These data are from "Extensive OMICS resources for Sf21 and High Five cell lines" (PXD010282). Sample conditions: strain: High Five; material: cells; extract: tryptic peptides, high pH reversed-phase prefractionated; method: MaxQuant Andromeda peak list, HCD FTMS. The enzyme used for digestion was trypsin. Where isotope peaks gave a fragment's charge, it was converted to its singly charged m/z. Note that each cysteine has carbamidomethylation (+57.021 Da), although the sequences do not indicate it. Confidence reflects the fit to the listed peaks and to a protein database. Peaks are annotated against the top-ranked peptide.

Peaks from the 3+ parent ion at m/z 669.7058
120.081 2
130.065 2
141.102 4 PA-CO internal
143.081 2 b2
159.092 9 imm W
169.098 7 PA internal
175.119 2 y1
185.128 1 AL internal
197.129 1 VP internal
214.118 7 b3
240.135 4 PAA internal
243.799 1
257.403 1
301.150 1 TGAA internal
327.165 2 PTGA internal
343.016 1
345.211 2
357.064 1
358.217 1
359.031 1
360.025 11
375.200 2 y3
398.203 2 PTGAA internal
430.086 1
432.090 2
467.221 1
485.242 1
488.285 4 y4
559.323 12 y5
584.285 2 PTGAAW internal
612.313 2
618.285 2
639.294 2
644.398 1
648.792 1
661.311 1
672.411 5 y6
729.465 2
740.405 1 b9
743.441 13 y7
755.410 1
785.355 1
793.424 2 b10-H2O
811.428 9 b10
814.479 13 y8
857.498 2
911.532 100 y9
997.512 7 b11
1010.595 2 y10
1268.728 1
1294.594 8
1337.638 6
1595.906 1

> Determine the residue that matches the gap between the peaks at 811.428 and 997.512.
With a residue mass of 186.079, tryptophan (W) matches the gap of 186.084.

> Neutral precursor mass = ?
Neutral mass = 3 × (m/z − 1.00728) = 2006.096 Da.

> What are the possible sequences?
AAALSPTGAAWVPAALALAER
Reliability: confident, 99%
Runners-up: nothing close